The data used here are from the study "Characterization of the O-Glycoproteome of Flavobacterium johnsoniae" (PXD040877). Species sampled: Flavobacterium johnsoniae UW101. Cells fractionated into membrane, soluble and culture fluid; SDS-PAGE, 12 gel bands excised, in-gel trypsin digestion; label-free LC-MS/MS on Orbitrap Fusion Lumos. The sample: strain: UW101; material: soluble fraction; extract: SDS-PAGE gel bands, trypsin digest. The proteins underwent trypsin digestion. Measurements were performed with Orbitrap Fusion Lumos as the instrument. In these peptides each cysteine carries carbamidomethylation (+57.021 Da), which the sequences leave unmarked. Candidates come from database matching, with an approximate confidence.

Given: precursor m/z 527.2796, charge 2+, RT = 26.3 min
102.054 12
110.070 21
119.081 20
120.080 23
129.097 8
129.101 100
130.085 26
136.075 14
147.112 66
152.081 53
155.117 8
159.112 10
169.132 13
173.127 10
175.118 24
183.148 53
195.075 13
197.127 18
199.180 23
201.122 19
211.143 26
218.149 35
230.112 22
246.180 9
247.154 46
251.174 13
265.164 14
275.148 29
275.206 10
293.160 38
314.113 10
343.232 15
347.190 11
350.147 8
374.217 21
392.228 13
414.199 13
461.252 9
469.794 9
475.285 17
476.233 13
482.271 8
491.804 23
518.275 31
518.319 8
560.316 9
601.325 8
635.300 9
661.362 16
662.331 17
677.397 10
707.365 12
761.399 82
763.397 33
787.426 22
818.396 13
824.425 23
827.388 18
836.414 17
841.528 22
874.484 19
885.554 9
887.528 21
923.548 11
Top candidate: [+42.0106]-HLVSVEEAK
Chance of being right: 0.85
PTMs: acetylation on the N-terminus
Error: -5.3 ppm
Explained intensity: 50%
Bonds covered: 7 of 8
Neutral mass: 1052.545 Da
Residues the ladder does not order: S4-V5
Fragment matches:
102.054 12 immonium E
110.070 21 immonium H
119.081 20 unknown
120.080 23 unknown
129.097 8 unknown
129.101 100 y1-H2O
130.085 26 y1-NH3
136.075 14 unknown
147.112 66 y1
152.081 53 a1
155.117 8 unknown
159.112 10 unknown
169.132 13 unknown
173.127 10 unknown
175.118 24 unknown
183.148 53 unknown
195.075 13 unknown
197.127 18 unknown
199.180 23 unknown
201.122 19 y2-NH3
211.143 26 unknown
218.149 35 y2
230.112 22 unknown
246.180 9 unknown
247.154 46 unknown
251.174 13 unknown
265.164 14 a2
275.148 29 b2-H2O
275.206 10 unknown
293.160 38 b2
314.113 10 unknown
343.232 15 unknown
347.190 11 y3
350.147 8 unknown
374.217 21 b3-H2O
392.228 13 b3
414.199 13 unknown
461.252 9 b4-H2O
469.794 9 unknown
475.285 17 unknown
476.233 13 y4
482.271 8 unknown
491.804 23 unknown
518.275 31 p-H2O^2
518.319 8 unknown
560.316 9 b5-H2O
601.325 8 unknown
635.300 9 unknown
661.362 16 unknown
662.331 17 y6
677.397 10 unknown
707.365 12 b6
761.399 82 y7
763.397 33 unknown
787.426 22 unknown
818.396 13 b7-H2O
824.425 23 unknown
827.388 18 unknown
836.414 17 b7
841.528 22 unknown
874.484 19 y8
885.554 9 unknown
887.528 21 unknown
923.548 11 unknown